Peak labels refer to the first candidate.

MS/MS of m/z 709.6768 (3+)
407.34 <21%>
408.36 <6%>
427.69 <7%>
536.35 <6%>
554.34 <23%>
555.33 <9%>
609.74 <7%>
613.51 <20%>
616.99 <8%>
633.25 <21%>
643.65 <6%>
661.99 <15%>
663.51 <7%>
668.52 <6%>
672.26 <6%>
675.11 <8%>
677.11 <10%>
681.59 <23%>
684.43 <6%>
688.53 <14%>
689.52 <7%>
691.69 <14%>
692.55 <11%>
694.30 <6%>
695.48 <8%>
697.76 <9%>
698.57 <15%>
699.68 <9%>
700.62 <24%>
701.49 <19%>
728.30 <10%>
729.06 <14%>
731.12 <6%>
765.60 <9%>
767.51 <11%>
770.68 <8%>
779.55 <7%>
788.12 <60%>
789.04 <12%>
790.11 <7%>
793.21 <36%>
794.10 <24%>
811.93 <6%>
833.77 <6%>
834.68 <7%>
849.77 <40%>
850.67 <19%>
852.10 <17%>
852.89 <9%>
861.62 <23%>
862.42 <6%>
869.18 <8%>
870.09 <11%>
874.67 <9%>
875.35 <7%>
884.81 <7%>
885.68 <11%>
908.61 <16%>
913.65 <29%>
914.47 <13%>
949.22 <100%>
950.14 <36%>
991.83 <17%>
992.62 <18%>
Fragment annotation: 672.26 = b7, 728.30 = y13^2, 779.55 = b16^2, 793.21 = y14^2, 849.77 = y15^2, 908.61 = b18^2, 913.65 = y17^2, 949.22 = y18^2
Hits:
1) VMAGALEGDVFLGPEAEEHR (confidence 90%)
Chemical formula: C92H143N25O31S
Mass error: -0.8 ppm
Backbone bonds with an ion: 7 of 19
Protein: Alpha-centractin (CGI_10012333, K1Q811)
Location: 48-67
Observed mass: 2126.009 Da
Order taken from the database: V1-M2, G4-A5, G8-A16, H19-R20

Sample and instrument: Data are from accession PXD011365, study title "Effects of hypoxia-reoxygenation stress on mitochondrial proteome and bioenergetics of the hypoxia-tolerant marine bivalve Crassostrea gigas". In terms of species, the sample is from Magallana gigas. Sample conditions: material: gill mitochondria; extract: phosphoprotein-enriched mitochondrial proteins. Protease for the digest: trypsin. Fragment masses are of low resolution, good to about 0.5 m/z.